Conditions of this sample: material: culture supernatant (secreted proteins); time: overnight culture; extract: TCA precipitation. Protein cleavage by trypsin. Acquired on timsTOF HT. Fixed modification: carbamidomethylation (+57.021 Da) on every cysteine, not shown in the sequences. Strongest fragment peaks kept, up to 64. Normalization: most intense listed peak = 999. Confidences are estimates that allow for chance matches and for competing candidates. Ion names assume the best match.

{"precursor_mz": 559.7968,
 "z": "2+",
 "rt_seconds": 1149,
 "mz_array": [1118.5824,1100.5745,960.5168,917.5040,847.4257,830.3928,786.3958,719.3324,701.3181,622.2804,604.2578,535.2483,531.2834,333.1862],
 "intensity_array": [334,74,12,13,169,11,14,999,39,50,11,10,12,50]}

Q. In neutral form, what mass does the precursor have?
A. It comes to 1117.579 Da, via (m/z − 1.00728) × 2.

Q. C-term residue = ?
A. That is arginine (R).

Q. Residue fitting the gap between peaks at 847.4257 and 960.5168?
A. The gap amounts to 113.0911; the matching residue is leucine or isoleucine (L/I) at residue mass 113.0841.

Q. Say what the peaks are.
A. {"333.1862": "y3", "531.2834": "y10++", "535.2483": "y5", "622.2804": "y6", "701.3181": "y7-H2O", "719.3324": "y7", "786.3958": "b8", "830.3928": "y8-NH3", "847.4257": "y8", "960.5168": "y9", "1118.5824": "prec"}

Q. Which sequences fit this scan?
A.
1. GTIKPSSDGTR (high)